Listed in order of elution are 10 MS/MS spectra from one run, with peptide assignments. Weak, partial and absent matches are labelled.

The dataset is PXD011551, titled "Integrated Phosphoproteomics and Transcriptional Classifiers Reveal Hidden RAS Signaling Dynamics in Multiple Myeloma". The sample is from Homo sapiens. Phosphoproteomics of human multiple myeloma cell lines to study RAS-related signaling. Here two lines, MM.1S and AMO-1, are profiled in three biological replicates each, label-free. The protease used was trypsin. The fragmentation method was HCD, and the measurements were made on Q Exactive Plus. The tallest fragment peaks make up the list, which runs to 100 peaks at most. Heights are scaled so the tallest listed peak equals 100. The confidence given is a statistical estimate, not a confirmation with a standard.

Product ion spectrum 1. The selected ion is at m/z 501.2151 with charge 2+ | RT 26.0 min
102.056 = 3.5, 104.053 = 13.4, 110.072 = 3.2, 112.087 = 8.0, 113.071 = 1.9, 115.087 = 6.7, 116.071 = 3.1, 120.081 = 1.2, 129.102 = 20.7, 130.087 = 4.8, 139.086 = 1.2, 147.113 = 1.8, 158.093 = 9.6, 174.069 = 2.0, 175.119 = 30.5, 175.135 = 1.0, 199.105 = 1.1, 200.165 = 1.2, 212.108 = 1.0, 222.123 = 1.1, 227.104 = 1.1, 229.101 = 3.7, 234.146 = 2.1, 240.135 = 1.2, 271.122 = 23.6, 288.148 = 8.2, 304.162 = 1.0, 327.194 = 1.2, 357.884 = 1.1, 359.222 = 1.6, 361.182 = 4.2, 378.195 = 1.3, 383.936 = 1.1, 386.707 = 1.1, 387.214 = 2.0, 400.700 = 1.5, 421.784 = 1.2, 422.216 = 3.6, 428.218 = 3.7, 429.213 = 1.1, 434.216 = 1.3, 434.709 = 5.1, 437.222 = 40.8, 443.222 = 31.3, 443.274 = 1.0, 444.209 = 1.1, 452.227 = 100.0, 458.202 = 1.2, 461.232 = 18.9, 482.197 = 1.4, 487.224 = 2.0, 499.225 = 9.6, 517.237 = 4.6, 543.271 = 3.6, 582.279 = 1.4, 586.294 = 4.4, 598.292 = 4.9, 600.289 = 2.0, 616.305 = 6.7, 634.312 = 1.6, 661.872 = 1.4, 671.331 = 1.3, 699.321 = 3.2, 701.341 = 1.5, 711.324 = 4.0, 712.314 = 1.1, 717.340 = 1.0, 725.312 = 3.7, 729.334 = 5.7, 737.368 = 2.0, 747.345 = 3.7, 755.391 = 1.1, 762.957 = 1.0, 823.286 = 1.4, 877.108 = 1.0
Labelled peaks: 102.056 (immonium E); 104.053 (immonium M); 112.087 (immonium R-NH3); 158.093 (y1-NH3); 175.119 (y1); 271.122 (b2-NH3); 288.148 (b2); 304.162 (y2); 359.222 (a3); 361.182 (y3); 386.707 (y7-H3PO4 2+); 387.214 (b3); 452.227 (p-H3PO4 2+); 517.237 (y5-H3PO4); 543.271 (b5-H3PO4); 600.289 (b6-H3PO4); 616.305 (y6-H3PO4); 729.334 (b7-H3PO4)
Peptide call: MRVSS[Phospho]GER
Certainty: 65%
Alternatives: MRVS[Phospho]SGER (30%)
Taxon: Homo sapiens
Neutral mass: 1000.416 Da

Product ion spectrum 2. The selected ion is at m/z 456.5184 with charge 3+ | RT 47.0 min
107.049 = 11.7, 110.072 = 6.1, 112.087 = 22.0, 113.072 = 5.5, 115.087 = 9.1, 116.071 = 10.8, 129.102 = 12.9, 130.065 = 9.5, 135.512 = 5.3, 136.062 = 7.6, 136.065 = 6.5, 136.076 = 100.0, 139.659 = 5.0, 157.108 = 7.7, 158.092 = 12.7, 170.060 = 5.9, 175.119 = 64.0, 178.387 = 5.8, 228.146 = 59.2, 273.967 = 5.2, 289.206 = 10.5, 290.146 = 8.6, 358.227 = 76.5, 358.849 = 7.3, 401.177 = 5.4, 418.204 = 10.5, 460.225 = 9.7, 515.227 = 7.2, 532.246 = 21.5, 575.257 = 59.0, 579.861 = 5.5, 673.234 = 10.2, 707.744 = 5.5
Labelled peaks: 112.087 (immonium R-NH3); 136.076 (immonium Y); 157.108 (y1-H2O); 158.092 (y1-NH3); 175.119 (y1); 228.146 (b2); 290.146 (y2); 401.177 (y3-NH3); 418.204 (y3); 460.225 (b4-H3PO4); 532.246 (y4); 575.257 (b5-H3PO4); 673.234 (b5)
Peptide call: RAS[Phospho]YDYNQDR
Certainty: 99%
Chemical formula: C53H79N18O23P
Taxon: Homo sapiens
Neutral mass: 1366.533 Da

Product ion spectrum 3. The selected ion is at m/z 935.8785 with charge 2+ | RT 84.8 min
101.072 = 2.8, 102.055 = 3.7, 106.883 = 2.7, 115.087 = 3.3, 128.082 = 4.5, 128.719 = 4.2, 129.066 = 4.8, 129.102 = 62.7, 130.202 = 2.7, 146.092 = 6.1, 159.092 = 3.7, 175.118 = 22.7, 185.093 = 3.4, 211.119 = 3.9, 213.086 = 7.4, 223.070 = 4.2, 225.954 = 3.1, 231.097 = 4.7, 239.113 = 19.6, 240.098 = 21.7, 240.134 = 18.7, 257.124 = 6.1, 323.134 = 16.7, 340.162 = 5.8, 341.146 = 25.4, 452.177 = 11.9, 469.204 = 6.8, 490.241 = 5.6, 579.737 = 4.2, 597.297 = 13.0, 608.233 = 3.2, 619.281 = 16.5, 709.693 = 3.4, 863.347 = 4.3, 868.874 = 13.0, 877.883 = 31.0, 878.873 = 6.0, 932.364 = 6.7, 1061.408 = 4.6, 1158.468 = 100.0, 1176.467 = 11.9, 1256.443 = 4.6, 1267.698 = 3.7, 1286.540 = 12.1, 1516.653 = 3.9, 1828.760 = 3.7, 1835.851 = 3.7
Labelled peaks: 101.072 (a1); 102.055 (immonium E); 159.092 (immonium W); 175.118 (y1); 213.086 (internal TE-H2O); 231.097 (internal TE); 239.113 (b2-H2O); 240.098 (b2-NH3); 257.124 (b2); 340.162 (b3-H2O); 341.146 (b3-NH3); 469.204 (b4-H2O); 490.241 (y3); 579.737 (y9-H3PO4 2+); 597.297 (b5-H2O); 619.281 (y4); 863.347 (y6); 932.364 (y7-H3PO4); 1061.408 (y8-H3PO4); 1158.468 (y9-H3PO4); 1256.443 (y9); 1516.653 (y12-H3PO4)
Peptide call: QQTEKPES[Phospho]EDEWER
Certainty: 99%
Chemical formula: C74H112N21O34P
Taxon: Homo sapiens
Neutral mass: 1869.742 Da

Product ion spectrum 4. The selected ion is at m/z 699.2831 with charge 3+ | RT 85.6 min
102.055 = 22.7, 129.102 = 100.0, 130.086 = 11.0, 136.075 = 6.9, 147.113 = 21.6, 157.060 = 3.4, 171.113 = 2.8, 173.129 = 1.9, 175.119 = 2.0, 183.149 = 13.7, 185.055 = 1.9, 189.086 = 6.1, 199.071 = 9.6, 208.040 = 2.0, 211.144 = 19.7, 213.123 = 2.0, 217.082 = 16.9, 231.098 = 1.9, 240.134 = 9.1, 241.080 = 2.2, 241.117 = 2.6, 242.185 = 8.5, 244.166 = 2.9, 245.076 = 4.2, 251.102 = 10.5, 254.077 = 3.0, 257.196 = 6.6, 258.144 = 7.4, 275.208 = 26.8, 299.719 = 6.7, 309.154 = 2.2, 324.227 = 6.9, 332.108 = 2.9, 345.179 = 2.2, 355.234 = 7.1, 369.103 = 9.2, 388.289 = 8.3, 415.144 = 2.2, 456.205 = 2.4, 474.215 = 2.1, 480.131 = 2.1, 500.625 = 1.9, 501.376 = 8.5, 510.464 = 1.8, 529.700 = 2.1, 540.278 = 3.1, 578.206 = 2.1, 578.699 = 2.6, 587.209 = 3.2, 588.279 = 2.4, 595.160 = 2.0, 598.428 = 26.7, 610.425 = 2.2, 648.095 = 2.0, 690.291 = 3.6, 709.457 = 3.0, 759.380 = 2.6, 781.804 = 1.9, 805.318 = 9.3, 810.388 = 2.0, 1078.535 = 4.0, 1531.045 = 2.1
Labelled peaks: 102.055 (immonium E); 129.102 (y1-H2O); 130.086 (y1-NH3); 147.113 (y1); 240.134 (b2-H2O); 241.117 (b2-NH3); 257.196 (y2-H2O); 258.144 (b2); 275.208 (y2); 299.719 (y5 2+); 324.227 (internal PLI); 332.108 (internal SED); 345.179 (b3); 355.234 (y6-H2O 2+); 388.289 (y3); 456.205 (b4-H2O); 474.215 (b4); 501.376 (y4); 598.428 (y5); 690.291 (b6); 709.457 (y6-H2O); 805.318 (b7)
Peptide call: KESESEDS[Phospho]S[Phospho]DDEPLIKK
Certainty: 98%
Chemical formula: C79H132N20O42P2
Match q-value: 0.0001
Taxon: Homo sapiens
Neutral mass: 2094.827 Da

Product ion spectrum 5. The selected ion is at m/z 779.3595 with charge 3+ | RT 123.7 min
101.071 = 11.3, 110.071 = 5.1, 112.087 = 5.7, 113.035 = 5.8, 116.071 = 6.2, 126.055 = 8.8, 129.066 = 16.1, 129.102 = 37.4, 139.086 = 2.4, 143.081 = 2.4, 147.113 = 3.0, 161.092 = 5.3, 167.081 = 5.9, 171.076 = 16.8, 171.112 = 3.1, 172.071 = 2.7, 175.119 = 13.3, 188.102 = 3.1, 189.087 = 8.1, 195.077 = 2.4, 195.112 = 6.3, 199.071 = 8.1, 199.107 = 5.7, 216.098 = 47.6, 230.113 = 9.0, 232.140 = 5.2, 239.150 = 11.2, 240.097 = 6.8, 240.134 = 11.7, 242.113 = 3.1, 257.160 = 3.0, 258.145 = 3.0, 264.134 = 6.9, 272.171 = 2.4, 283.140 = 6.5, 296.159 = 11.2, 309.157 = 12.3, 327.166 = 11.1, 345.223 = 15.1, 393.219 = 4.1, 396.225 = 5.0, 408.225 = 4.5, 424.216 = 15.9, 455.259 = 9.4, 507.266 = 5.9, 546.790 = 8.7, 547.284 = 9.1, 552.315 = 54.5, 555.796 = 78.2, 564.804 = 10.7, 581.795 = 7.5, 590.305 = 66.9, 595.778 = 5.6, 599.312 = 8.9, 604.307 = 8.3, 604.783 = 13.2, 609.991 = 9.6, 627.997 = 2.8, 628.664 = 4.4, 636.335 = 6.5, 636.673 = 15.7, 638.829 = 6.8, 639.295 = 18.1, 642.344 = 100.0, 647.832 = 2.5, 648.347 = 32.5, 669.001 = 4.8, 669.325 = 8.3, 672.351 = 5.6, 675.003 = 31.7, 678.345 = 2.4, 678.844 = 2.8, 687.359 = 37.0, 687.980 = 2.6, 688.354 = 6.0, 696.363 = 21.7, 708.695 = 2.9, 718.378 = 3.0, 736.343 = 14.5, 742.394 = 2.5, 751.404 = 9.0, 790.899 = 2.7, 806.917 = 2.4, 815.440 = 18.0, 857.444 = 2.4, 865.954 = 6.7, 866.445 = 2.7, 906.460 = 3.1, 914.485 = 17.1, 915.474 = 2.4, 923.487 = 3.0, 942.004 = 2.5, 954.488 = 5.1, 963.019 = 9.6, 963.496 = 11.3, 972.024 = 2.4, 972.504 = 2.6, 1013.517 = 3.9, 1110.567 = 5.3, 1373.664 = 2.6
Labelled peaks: 101.071 (immonium Q); 112.087 (immonium R-NH3); 175.119 (y1); 188.102 (a2); 199.071 (b2-NH3); 216.098 (b2); 232.140 (y2); 296.159 (internal PPT); 309.157 (internal NPP); 327.166 (internal PTQ); 345.223 (y3); 393.219 (y8-H3PO4 2+); 424.216 (b8-NH3 2+); 455.259 (internal PTQK); 507.266 (y10-H3PO4 2+); 552.315 (internal PPTQK); 555.796 (y11-H3PO4 2+); 595.778 (y11-H2O 2+); 604.783 (y11 2+); 639.295 (y12-H3PO4 2+); 678.345 (b13-H3PO4 2+); 678.844 (b13-H3PO4 2+ M+1); 736.343 (y14-H3PO4 2+)
Peptide call: TNPPTQKPPS[Phospho]PPMS[Phospho]GRGTLGR
Certainty: 30%
Alternatives: TNPPT[Phospho]QKPPSPPMS[Phospho]GRGTLGR (20%); TNPPTQKPPS[Phospho]PPMSGRGT[Phospho]LGR (20%); TNPPT[Phospho]QKPPSPPMSGRGT[Phospho]LGR (10%)
Taxon: Homo sapiens
Neutral mass: 2335.057 Da

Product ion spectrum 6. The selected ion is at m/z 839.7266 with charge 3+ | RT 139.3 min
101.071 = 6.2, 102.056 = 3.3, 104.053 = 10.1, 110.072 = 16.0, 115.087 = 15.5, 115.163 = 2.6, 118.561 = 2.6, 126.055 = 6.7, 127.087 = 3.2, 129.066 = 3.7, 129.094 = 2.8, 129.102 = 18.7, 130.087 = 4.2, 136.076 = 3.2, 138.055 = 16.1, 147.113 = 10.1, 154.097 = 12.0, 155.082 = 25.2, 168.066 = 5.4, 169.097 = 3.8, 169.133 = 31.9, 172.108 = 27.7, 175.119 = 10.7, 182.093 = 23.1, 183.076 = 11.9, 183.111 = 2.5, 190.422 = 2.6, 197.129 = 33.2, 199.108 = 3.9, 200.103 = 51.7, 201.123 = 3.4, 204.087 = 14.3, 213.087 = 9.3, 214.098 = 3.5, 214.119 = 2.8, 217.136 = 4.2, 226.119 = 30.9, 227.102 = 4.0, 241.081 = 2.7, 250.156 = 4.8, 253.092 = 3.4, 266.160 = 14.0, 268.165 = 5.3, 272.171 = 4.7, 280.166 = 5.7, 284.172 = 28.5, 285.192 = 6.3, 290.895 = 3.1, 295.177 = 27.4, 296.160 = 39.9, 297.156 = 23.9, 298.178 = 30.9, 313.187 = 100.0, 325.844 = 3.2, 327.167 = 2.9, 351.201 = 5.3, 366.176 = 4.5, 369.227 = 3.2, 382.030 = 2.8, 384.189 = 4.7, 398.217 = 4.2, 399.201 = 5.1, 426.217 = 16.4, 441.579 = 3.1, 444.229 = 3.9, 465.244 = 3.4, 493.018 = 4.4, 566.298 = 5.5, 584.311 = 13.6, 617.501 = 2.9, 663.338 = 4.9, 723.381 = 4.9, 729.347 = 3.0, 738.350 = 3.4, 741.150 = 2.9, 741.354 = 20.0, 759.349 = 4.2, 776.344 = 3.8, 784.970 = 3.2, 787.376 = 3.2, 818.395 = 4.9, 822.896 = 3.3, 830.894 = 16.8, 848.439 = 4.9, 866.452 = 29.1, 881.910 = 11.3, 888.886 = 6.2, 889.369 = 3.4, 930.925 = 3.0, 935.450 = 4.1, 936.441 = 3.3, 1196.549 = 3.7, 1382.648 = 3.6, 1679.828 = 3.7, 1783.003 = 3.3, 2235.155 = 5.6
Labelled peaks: 101.071 (a1); 104.053 (immonium M); 110.072 (immonium H); 127.087 (internal PG-CO); 129.102 (y1-H2O); 130.087 (y1-NH3); 147.113 (y1); 155.082 (internal PG); 169.133 (internal PV-CO); 172.108 (a2); 182.093 (b2-H2O); 183.076 (b2-NH3); 183.111 (internal VT-H2O); 197.129 (internal PV); 199.108 (internal TP); 200.103 (b2); 201.123 (internal VT); 226.119 (internal PQ); 253.092 (internal DH); 266.160 (y2-H2O); 280.166 (internal PVT-H2O); 284.172 (y2); 285.192 (a3); 295.177 (b3-H2O); 296.160 (b3-NH3); 297.156 (internal PQA); 298.178 (internal PVT); 313.187 (b3); 327.167 (internal TPQ); 384.189 (internal PQAS); 399.201 (y3); 426.217 (b4-H2O); 444.229 (b4); 566.298 (y5-H2O); 584.311 (y5); 723.381 (b7-H2O); 776.344 (y14 2+); 848.439 (y8-H2O); 866.452 (y8); 888.886 (y16 2+); 1196.549 (y11-H3PO4); 1382.648 (y13-H3PO4)
Peptide call: QALMPVTPQASVC[Carbamidomethyl]TS[Phospho]PGQGKDHK
Certainty: 80%
Alternatives: QALMPVTPQASVC[Carbamidomethyl]T[Phospho]SPGQGKDHK (10%); QALMPVTPQAS[Phospho]VC[Carbamidomethyl]TSPGQGKDHK (5%)
Taxon: Homo sapiens
Neutral mass: 2516.158 Da

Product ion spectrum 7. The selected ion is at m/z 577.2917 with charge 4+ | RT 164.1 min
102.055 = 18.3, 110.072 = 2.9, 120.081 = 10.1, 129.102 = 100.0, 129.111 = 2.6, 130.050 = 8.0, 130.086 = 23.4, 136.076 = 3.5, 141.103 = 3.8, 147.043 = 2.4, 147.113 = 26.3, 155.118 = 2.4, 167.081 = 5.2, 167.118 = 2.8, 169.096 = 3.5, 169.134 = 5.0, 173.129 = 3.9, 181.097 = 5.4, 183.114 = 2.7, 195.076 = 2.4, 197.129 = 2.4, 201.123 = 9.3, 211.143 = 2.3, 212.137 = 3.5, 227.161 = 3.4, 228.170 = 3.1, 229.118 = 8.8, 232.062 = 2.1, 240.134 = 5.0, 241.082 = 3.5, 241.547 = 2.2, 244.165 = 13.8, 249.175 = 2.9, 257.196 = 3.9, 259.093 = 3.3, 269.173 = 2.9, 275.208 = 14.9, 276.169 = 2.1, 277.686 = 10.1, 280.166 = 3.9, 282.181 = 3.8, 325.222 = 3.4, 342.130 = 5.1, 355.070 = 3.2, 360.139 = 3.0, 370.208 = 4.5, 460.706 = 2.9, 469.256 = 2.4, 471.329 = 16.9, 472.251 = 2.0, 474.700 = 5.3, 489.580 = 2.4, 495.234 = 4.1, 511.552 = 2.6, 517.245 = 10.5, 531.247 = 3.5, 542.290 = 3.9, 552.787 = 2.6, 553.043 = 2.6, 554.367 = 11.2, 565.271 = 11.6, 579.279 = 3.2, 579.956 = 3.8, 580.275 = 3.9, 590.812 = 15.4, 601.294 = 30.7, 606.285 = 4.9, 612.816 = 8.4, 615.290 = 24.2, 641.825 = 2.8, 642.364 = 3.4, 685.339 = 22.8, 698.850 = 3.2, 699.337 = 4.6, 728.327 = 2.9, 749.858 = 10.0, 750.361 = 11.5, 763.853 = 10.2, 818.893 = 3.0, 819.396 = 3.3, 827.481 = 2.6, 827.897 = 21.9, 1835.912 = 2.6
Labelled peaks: 102.055 (immonium E); 129.102 (y1-H2O); 130.086 (y1-NH3); 147.113 (y1); 240.134 (internal APA); 257.196 (y2-H2O); 275.208 (y2); 277.686 (y5-H3PO4 2+); 282.181 (internal APL); 325.222 (internal PVK); 471.329 (y4); 552.787 (p-H3PO4 4+); 553.043 (p-H3PO4 4+ M+1); 554.367 (y5-H3PO4); 818.893 (b16-H2O 2+); 819.396 (b16-NH3 2+); 827.897 (b16 2+)
Peptide call: S[Phospho]ETAPLAPTIPAPAEKT[Phospho]PVKK
Certainty: 20%
Alternatives: SETAPLAPT[Phospho]IPAPAEKT[Phospho]PVKK (20%); SET[Phospho]APLAPTIPAPAEKT[Phospho]PVKK (15%)
Neutral mass: 2305.138 Da

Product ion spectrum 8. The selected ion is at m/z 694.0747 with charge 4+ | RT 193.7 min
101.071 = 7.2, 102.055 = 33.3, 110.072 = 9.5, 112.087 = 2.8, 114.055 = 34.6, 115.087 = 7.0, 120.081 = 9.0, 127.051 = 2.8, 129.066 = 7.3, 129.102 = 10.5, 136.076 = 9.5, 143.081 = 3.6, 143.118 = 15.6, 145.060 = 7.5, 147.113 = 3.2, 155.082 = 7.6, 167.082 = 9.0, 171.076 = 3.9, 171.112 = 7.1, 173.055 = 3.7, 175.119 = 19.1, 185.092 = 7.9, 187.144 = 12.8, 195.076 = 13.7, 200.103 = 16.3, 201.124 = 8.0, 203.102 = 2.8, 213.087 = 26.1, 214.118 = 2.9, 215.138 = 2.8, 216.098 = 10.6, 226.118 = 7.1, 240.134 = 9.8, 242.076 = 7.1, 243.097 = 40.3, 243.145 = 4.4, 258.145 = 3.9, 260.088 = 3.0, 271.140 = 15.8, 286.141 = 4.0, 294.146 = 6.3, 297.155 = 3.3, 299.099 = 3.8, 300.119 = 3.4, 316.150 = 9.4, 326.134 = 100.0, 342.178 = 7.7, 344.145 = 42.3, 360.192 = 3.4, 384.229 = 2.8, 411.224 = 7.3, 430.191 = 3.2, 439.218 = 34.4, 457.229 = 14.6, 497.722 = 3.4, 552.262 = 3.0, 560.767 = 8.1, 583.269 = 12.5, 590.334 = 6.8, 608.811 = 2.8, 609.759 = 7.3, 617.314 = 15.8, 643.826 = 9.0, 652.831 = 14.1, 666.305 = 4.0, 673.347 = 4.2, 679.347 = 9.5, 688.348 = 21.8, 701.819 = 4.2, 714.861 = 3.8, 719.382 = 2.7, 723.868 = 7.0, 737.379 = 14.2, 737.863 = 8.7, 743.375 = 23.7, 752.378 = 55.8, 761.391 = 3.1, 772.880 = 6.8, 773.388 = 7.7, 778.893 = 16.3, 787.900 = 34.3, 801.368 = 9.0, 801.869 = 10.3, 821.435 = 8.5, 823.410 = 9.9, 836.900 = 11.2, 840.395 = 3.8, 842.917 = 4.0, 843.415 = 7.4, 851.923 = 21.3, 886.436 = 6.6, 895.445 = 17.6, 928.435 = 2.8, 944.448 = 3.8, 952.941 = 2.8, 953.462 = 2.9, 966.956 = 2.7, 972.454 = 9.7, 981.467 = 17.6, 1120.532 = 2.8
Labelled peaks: 101.071 (internal GA-CO); 102.055 (immonium E); 112.087 (immonium R-NH3); 114.055 (b1); 115.087 (internal AA-CO); 127.051 (internal SG-H2O); 129.066 (internal GA); 143.081 (internal AA); 143.118 (internal GL-CO); 145.060 (internal SG); 171.112 (internal GL); 173.055 (internal GD); 175.119 (y1); 187.144 (internal TL-CO); 200.103 (internal GAA); 201.124 (internal LS); 214.118 (internal AAA); 215.138 (internal TL); 216.098 (internal SGA); 240.134 (internal LSG-H2O); 242.076 (internal GDS-H2O); 243.097 (b2); 258.145 (internal LSG); 260.088 (internal GDS); 271.140 (internal AAGA); 286.141 (internal LGD); 316.150 (a3); 326.134 (b3-H2O); 344.145 (b3); 360.192 (y6 2+); 439.218 (b4-H2O); 457.229 (b4); 560.767 (y11-H3PO4 2+); 583.269 (b6-H2O); 590.334 (y5); 609.759 (y11 2+); 617.314 (y12-H3PO4 2+); 652.831 (y13-H3PO4 2+); 666.305 (y12 2+); 688.348 (y14-H3PO4 2+); 701.819 (y13 2+); 719.382 (y6); 723.868 (y15-H3PO4 2+); 752.378 (y16-H3PO4 2+); 787.900 (y17-H3PO4 2+); 801.368 (y16 2+); 801.869 (y16 2+ M+1); 823.410 (y18-H3PO4 2+); 836.900 (y17 2+); 851.923 (y19-H3PO4 2+); 895.445 (y20-H3PO4 2+); 952.941 (y21-H3PO4 2+); 981.467 (y22-H3PO4 2+); 1120.532 (y11-H3PO4)
Peptide call: [Acetyl]-AETLSGLGDSGAAGAAALS[Phospho]SASSETGTRR
Certainty: 50%
Alternatives: [Acetyl]-AETLSGLGDSGAAGAAALSS[Phospho]ASSETGTRR (25%); [Acetyl]-AETLSGLGDSGAAGAAALSSAS[Phospho]SETGTRR (10%); [Acetyl]-AETLSGLGDSGAAGAAALSSASS[Phospho]ETGTRR (10%)
Taxon: Homo sapiens
Neutral mass: 2772.270 Da

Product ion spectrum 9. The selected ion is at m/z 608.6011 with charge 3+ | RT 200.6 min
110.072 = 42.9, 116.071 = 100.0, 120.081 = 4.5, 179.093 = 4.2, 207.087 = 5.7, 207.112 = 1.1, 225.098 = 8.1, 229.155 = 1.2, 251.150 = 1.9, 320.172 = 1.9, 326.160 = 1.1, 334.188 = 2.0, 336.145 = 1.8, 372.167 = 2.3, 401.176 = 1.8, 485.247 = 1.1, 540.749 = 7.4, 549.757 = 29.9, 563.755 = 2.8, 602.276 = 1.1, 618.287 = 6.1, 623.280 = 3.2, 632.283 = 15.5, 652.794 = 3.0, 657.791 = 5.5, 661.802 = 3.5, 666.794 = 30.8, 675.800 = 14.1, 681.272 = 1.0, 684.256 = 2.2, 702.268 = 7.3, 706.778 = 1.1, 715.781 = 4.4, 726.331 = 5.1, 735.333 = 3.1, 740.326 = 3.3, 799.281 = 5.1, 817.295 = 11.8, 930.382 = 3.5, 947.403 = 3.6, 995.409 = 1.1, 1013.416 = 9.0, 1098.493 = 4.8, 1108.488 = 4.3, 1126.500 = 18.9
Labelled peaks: 110.072 (immonium H); 116.071 (y1); 120.081 (immonium F); 207.087 (internal HS-H2O); 225.098 (internal HS); 229.155 (y2); 251.150 (internal LH); 372.167 (internal HSF); 401.176 (b3); 485.247 (internal LHSF); 563.755 (b10-H3PO4 2+); 632.283 (b11-H3PO4 2+); 675.800 (b12-H3PO4 2+); 681.272 (b11 2+); 684.256 (b6-H2O); 702.268 (b6); 715.781 (b12-H2O 2+); 799.281 (b7-H2O); 817.295 (b7); 930.382 (b8); 1013.416 (b9-H3PO4); 1126.500 (b10-H3PO4)
Peptide call: EDREGDDLT[Phospho]LHSFLP
Certainty: 99%
Chemical formula: C75H115N20O31P
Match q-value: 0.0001
Taxon: Homo sapiens
Neutral mass: 1822.781 Da

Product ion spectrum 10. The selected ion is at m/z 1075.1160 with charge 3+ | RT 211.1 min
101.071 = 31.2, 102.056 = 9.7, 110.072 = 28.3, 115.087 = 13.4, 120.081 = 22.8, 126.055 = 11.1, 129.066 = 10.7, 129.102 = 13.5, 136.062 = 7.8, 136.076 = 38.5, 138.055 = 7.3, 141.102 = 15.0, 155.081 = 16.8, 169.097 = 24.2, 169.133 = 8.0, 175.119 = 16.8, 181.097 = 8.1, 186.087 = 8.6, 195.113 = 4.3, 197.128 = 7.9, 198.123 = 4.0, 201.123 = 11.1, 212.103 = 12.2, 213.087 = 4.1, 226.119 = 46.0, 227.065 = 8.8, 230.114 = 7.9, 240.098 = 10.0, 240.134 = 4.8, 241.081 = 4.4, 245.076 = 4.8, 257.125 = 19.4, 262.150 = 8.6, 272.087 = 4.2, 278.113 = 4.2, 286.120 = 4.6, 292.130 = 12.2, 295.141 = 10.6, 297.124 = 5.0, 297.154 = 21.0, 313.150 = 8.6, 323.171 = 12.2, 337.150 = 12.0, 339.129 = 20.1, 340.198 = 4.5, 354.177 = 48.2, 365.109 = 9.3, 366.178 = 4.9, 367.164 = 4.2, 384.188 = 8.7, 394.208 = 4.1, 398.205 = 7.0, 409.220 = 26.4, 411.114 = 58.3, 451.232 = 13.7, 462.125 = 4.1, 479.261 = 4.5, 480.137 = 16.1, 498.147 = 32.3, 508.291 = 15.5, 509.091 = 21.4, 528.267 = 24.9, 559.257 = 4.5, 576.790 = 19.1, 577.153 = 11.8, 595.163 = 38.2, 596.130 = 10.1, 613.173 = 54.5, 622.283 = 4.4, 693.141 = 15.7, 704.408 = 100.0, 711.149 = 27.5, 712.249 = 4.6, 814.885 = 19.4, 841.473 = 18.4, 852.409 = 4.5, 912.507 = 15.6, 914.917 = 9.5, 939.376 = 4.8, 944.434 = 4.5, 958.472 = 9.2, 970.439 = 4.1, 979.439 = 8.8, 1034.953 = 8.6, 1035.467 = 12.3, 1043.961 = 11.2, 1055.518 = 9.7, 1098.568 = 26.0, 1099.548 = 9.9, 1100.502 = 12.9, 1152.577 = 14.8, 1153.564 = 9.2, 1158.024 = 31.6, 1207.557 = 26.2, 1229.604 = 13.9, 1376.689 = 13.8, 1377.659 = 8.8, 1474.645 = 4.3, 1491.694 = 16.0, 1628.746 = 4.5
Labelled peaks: 101.071 (immonium Q); 102.056 (immonium E); 110.072 (immonium H); 120.081 (immonium F); 169.133 (internal PV-CO); 175.119 (y1); 197.128 (internal PV); 227.065 (b2); 262.150 (y2); 409.220 (y3); 411.114 (b4-H3PO4); 498.147 (b5-H3PO4); 508.291 (y4); 509.091 (b4); 596.130 (b5); 613.173 (b6-H3PO4); 693.141 (b6-H2O); 704.408 (y6); 711.149 (b6); 712.249 (b7-H3PO4); 814.885 (y14 2+); 841.473 (y7); 912.507 (y8); 914.917 (y16 2+); 970.439 (y17-H2O 2+); 979.439 (y17 2+); 1034.953 (y18-H2O 2+); 1035.467 (y18-NH3 2+); 1043.961 (y18 2+); 1098.568 (y10); 1100.502 (y19 2+); 1158.024 (y20 2+); 1207.557 (y21 2+); 1229.604 (y11); 1376.689 (y12); 1491.694 (y13); 1628.746 (y14)
Peptide call: [Gln->pyro-Glu]-QDS[Phospho]DSDVVDIEEAEHDFMGEAHPVVFSR
Certainty: 95%
Chemical formula: C134H196N35O54PS
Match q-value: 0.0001
Taxon: Homo sapiens
Neutral mass: 3222.326 Da